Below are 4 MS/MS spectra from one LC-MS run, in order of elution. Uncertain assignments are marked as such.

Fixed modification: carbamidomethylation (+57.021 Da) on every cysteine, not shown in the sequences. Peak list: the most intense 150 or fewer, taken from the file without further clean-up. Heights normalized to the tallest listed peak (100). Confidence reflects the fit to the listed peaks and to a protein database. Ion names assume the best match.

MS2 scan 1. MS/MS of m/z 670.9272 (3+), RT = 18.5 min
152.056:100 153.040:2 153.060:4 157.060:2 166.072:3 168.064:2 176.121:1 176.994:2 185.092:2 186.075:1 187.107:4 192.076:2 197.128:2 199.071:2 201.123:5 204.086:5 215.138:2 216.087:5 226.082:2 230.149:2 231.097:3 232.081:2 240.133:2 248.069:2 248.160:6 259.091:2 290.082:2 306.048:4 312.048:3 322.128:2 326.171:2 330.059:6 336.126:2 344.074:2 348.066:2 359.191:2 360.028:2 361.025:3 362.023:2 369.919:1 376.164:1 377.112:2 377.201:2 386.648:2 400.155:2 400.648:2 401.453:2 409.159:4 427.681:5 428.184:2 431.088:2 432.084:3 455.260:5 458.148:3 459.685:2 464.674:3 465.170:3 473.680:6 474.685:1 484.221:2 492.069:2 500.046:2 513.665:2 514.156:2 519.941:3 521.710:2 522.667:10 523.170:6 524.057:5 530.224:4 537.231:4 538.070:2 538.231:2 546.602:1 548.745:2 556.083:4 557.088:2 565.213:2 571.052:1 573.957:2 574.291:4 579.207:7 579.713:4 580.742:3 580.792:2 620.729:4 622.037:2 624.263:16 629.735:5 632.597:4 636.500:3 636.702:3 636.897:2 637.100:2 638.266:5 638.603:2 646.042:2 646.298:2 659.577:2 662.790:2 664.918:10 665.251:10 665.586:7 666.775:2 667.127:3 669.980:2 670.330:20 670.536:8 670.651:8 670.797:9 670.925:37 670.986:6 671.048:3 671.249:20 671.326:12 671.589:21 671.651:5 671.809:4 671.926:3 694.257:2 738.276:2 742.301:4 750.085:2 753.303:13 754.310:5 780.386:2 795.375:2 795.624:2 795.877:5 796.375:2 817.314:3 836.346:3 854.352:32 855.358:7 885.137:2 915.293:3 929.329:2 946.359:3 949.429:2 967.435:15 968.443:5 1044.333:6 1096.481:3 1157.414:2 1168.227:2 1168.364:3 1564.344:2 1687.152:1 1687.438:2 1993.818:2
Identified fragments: y2 (248.160); y3 (377.201); y4 (537.231); y5 (624.263); y6 (753.303); y7 (854.352); y7^2 (427.681); y8 (967.435); y8^2 (484.221); y9 (1096.481); y9^2 (548.745); b2 (248.069); b3 (376.164); b7 (915.293); b7^2 (458.148); b8 (1044.333); b8^2 (522.667); b9 (1157.414); b9^2 (579.207); b10^2 (629.735); b11^2 (694.257); y2-H2O (230.149); y3-H2O (359.191); y7-H2O (836.346); y8-H2O (949.429); b7-H3PO4 (817.314); b7-H3PO4^2 (409.159); b8-H3PO4 (946.359); b8-H3PO4^2 (473.680); b8-H2O^2 (513.665); b8-NH3^2 (514.156); b9-H3PO4^2 (530.224); b10-H3PO4^2 (580.742); b10-H2O^2 (620.729); precursor-H3PO4^3 (638.266); precursor-H2O^3 (664.918); precursor^3 (670.925); internal-LT-H2O (197.128); internal-LT (215.138); internal-TE (231.097); internal-EE (259.091); internal-CE (290.082); internal-ESC (377.112); y7^2 iso1 (428.184); b8^2 iso1 (523.170); y4 iso1 (538.231); b9^2 iso1 (579.713); precursor-H3PO4^3 iso1 (638.603); precursor-H2O^3 iso1 (665.251); precursor-H2O^3 iso2 (665.586); y6 iso1 (754.310); y7 iso1 (855.358); y8 iso1 (968.443)
Putative peptide: CSKES(+79.97)NEELTESCETK [very likely]

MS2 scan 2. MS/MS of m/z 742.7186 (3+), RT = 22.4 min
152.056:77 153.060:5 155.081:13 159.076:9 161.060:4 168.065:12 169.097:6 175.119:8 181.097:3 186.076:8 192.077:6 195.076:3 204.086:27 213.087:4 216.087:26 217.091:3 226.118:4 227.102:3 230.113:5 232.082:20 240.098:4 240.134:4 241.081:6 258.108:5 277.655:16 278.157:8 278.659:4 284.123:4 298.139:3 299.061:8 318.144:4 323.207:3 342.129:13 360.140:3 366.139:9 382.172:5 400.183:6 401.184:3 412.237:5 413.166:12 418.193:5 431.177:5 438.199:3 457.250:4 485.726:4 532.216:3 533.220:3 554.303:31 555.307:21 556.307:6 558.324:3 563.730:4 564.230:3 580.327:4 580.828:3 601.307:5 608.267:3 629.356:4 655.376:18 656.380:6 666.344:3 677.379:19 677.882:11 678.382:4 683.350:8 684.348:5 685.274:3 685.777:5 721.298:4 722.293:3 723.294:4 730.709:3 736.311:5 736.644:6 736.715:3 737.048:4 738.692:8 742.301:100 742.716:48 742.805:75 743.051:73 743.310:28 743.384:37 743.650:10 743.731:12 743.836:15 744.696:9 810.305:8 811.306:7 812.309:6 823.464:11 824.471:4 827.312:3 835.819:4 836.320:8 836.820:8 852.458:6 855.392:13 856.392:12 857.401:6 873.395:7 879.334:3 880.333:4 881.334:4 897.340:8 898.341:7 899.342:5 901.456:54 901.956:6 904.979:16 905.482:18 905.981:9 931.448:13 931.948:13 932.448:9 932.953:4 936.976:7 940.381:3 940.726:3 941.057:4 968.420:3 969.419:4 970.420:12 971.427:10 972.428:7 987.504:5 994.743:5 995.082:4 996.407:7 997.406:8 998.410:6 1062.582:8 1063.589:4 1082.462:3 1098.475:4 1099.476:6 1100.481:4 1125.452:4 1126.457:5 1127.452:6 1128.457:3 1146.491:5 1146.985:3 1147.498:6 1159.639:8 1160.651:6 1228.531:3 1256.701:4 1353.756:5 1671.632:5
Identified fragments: y5 (558.324); y6 (655.376); y8 (823.464); y8^2 (412.237); y12 (1159.639); y12^2 (580.327); y13 (1256.701); y14 (1353.756); y14^2 (677.379); y19^2 (904.979); y21^3 (666.344); b2 (159.076); b3 (230.113); b5 (418.193); b10 (873.395); b5-H2O (400.183); precursor-H2O^3 (736.715); precursor^3 (742.716); b5-H2O iso1 (401.184); y12^2 iso1 (580.828); y6 iso1 (656.380); y14^2 iso1 (677.882); y14^2 iso2 (678.382); precursor-H2O^3 iso1 (737.048); precursor^3 iso1 (743.051); precursor^3 iso2 (743.384); y8 iso1 (824.471); y19^2 iso1 (905.482); y19^2 iso2 (905.981); y12 iso1 (1160.651)
Putative peptide: TGASTPEGTAPPPPAAPAPPKGEK [very likely]

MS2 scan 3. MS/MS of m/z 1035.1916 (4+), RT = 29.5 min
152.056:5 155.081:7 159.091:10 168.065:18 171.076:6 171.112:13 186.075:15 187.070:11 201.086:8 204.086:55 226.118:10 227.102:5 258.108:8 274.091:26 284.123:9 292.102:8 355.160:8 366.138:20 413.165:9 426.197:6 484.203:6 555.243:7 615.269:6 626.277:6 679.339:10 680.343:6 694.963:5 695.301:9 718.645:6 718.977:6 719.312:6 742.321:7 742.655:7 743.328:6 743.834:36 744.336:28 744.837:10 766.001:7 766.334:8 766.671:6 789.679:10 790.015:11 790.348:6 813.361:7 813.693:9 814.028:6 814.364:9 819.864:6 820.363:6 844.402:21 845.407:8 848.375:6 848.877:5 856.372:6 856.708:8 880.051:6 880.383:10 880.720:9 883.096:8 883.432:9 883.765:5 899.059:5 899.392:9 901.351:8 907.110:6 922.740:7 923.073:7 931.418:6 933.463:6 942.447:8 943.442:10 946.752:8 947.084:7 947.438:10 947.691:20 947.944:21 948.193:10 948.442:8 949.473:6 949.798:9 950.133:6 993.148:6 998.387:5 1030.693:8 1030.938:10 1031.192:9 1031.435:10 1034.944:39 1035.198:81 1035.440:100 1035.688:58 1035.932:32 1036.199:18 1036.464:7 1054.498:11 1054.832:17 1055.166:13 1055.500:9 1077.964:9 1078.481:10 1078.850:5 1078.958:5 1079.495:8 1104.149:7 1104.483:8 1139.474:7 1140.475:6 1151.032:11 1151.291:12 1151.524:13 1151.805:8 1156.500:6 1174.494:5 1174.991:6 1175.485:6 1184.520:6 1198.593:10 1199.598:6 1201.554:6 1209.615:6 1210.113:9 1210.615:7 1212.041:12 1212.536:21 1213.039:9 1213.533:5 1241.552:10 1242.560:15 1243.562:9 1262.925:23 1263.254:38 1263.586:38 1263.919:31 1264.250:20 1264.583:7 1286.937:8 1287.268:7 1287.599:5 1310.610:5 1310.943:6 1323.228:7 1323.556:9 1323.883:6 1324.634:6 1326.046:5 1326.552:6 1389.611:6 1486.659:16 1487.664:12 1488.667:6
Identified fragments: y9 (933.463); y13 (1389.611); y13^2 (695.301); y14 (1486.659); y14^2 (743.834); y19^2 (1030.938); y22^2 (1174.494); y36^3 (1323.228); b2 (171.112); b17^2 (931.418); b4-H2O (355.160); precursor-H2O^4 (1030.693); imm(W) (159.091); y14^2 iso1 (744.336); y14^2 iso2 (744.837); y19^2 iso1 (1031.435); y22^2 iso1 (1174.991); y22^2 iso2 (1175.485); y36^3 iso1 (1323.556); y36^3 iso2 (1323.883); y14 iso1 (1487.664); y14 iso2 (1488.667)
Putative peptide: AVSDWIDEQEKGSSEQ(+0.98)AESDNMDVPPEDDSKEGAGEQK [long shot]; AVSDWIDEQ(+0.98)EKGSSEQAESDNMDVPPEDDSKEGAGEQK [long shot]
Localization is not certain.

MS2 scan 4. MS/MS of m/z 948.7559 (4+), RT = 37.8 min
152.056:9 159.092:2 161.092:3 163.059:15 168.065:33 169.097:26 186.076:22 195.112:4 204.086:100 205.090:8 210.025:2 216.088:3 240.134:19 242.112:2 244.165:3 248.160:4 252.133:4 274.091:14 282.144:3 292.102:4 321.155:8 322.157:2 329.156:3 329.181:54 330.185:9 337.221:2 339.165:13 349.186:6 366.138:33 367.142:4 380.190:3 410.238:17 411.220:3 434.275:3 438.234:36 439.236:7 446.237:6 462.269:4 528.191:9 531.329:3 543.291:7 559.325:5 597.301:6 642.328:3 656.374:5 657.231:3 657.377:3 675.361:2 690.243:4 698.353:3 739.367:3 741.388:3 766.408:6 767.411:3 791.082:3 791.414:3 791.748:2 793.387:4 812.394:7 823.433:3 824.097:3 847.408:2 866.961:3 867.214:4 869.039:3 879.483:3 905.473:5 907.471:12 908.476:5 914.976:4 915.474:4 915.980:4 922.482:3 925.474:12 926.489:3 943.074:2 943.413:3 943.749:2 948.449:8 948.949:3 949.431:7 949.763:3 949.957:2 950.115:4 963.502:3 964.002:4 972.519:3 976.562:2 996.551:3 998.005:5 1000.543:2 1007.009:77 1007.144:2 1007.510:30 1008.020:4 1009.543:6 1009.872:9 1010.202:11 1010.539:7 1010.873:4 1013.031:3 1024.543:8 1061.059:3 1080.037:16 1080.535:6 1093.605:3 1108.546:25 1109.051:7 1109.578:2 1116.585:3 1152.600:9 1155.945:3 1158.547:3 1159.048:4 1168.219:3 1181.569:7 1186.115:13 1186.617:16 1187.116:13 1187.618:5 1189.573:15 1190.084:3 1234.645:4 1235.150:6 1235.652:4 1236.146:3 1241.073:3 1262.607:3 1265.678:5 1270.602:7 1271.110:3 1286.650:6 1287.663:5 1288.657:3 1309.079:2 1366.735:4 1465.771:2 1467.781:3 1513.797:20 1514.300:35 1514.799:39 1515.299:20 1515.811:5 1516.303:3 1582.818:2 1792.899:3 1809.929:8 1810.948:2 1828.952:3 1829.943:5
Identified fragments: none
Putative peptide: no confident match

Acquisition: Protein cleavage by trypsin. These are HCD spectra.